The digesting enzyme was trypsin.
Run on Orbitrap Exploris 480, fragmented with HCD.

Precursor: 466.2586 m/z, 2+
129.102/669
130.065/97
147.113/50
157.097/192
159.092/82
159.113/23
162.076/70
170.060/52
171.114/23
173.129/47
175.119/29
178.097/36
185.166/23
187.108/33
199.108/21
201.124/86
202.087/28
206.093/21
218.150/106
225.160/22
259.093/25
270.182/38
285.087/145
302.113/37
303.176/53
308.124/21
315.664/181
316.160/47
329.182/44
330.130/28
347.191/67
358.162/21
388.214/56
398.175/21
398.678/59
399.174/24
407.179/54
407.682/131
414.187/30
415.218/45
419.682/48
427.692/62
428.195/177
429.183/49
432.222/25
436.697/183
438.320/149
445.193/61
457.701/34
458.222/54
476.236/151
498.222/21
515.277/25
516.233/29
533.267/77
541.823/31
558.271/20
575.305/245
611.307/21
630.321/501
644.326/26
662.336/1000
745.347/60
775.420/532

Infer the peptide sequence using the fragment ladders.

The 2+ precursor at m/z 466.2586 corresponds to a neutral mass of 930.503 Da.

The y ladder begins at 19.018 (water plus a proton) and is read from the C-terminus:
y1 147.113: +128.095 = K
y2 218.150: +71.037 = A
y3 347.191: +129.041 = E
y4 476.236: +129.045 = E
y5 575.305: +99.069 = V
y6 662.336: +87.031 = S
y7 775.420: +113.084 = L/I
Step from the last y ion to MH+: 156.09 = a gap consistent with R, or G + V

The b series goes from the N-terminus, and its starting value is a proton (1.007):
b? 157.097: +156.090 = a gap consistent with R, or G + V
b? 270.182: +113.085 = L/I

What the steps support is [gap 156.090]LSVEEAK; they leave the rest open. L = Leu or Ile.

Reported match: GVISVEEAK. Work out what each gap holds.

- GV: calculated 156.090, observed 156.090
Calculated mass 930.502 Da; observed 930.503 Da.

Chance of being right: 0.99
Annotated peaks: 662.336 y6; 129.102 a2; 775.420 y7; 575.305 y5; 157.097 b2; 476.236 y4; 218.150 y2; 201.124 y2-NH3; 347.191 y3; 445.193 int SVEE; 388.214 y7²⁺; 458.222 y4-H2O; 147.113 y1; 329.182 y3-H2O; 270.182 b3; 187.108 int SV; 330.130 int EEA; 644.326 y6-H2O; 259.093 int EE; 159.113 int SV-CO; 358.162 int VEE